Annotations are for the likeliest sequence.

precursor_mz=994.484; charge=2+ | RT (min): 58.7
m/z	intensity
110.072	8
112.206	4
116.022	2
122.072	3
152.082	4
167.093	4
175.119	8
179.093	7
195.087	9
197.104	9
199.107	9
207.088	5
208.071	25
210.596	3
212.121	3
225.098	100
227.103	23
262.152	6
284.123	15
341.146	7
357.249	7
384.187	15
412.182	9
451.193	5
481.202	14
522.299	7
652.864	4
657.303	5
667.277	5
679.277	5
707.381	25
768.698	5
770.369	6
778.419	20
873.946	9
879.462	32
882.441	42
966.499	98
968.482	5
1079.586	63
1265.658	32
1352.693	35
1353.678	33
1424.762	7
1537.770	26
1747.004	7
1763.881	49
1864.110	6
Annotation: y(1) +R (175.119) | y(2) +S (262.152) | y(4) +FL (522.299) | y(6) +AN (707.381) | y(7) +A (778.419) | y(8) +T (879.462) | y(9) +S (966.499) | y(10) +L (1079.586) | y(11) +W (1265.658) | y(12) +S (1352.693) | y(15) +GGA (1537.770) | y(17) +PE (1763.881) | y(17)^2 (882.441) | b(2) +SH (225.098) | b(4) +PE (451.193) | b(2)-H2O (207.088) | a(2) (197.104) | int(PE-CO) (199.107) | int(PE) (227.103) | int(PEG) (284.123) | int(PEGG) (341.146) | int(PEGGA) (412.182) | immonium H (110.072)
Peptide matches:
  SHPEGGASWLSTAANFLSR, probability 0.99
Mods: none
Elemental formula: C87H130N26O28
Calculated monoisotopic mass: 1986.9548 Da
Source protein: Armadillo repeat-containing protein 1 (ARMC1, Q9NVT9)
Position in protein: 260-278
Species: Homo sapiens
Precursor neutral mass: 1986.953 Da

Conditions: Material from Homo sapiens was analysed. Fragmentation: HCD.